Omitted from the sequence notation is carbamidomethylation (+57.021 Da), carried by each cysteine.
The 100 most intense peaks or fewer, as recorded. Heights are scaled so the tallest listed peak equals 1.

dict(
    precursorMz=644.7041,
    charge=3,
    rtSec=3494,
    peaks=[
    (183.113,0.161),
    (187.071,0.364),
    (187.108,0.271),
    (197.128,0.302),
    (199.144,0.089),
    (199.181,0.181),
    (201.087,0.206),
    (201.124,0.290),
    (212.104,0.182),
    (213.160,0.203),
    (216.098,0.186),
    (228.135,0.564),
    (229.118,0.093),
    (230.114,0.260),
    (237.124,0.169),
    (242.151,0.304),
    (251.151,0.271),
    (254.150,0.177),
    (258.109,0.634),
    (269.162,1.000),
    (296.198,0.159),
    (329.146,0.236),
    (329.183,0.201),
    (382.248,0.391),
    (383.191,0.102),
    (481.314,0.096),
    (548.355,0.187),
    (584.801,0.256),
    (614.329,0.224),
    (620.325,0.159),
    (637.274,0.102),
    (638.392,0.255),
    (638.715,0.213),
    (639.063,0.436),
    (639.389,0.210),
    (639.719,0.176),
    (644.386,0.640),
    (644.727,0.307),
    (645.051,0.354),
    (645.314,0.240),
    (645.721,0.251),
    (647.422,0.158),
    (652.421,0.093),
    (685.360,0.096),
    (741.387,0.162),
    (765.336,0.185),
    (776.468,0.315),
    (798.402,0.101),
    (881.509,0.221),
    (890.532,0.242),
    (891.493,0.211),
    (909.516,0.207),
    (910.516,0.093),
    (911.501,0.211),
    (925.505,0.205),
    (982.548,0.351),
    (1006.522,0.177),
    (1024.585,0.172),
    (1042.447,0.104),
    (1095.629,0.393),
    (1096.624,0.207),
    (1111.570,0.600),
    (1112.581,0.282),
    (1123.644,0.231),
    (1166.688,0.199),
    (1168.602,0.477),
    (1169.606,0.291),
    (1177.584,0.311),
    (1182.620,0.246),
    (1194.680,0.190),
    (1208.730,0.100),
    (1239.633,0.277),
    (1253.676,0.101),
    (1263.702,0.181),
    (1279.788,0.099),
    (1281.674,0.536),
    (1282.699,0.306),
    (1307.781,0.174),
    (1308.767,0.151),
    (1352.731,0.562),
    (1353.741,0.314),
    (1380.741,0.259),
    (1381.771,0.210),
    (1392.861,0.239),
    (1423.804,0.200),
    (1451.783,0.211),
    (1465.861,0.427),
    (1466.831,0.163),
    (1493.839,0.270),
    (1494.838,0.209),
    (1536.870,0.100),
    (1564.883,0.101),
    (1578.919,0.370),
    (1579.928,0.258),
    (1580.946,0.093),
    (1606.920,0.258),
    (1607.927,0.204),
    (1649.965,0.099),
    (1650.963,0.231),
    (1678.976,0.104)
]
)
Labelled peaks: 269.162 is y2 +IH, 382.248 is y3 +L, 481.314 is y4 +V, 881.509 is y17²⁺, 228.135 is b3 +VAG, 1281.674 is b13, 1451.783 is b15 +GL, 251.151 is y2-H2O
Call: VAGEALSRPVVSDGLVLIH 25%
Precursor neutral mass: 1931.090 Da

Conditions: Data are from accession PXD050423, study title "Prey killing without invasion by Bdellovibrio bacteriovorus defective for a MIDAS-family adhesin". Sample conditions: organism: Escherichia coli prey with Bdellovibrio bacteriovorus predator; strain: B. bacteriovorus HD100 Δbd0875 on E. coli S17-1; material: empty bdelloplasts enriched by Percoll gradient; genotype: predator deletion of bd0875 (MIDAS adhesin). The protease here was trypsin. The measurements used Q Exactive as the mass spectrometer and HCD for fragmentation.